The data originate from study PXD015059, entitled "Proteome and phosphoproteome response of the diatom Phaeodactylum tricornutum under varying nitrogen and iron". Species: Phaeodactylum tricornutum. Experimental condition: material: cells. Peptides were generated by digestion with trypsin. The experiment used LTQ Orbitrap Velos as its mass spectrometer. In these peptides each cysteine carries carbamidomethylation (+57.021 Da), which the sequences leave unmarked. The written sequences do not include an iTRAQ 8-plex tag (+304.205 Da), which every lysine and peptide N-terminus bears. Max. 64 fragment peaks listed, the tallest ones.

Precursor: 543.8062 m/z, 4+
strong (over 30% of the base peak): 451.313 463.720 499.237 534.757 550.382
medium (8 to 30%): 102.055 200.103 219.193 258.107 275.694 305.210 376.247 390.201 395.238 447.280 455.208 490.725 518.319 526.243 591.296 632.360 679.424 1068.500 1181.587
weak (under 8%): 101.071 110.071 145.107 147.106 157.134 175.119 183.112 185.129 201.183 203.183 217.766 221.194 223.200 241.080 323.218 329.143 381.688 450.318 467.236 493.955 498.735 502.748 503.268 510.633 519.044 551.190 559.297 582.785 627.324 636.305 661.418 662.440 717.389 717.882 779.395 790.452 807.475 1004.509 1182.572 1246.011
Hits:
1) AAANM(+15.99)M(+15.99)AALLAQEVK (99%)
Calculated monoisotopic mass: 2171.1904 Da | Mass error: +2.4 ppm | Share of listed intensity explained: 44%
Assigned peaks: immonium Q 101.071, immonium E 102.055, y(2)++ 275.694, tag ion 305.210, int(AQE) 329.143, b(1)+ 376.247, y(4)-H2O++ 395.238, b(2)+ 447.280, y(1)+ 451.313, b(3)+ 518.319, y(2)+ 550.382, b(4)+ 632.360, y(3)-H2O+ 661.418, y(3)+ 679.424, b(5)+ 779.395, y(4)-NH3+ 790.452, y(4)+ 807.475, b(8)-CH4SO+ 1004.509, b(8)+ 1068.500, b(9)+ 1181.587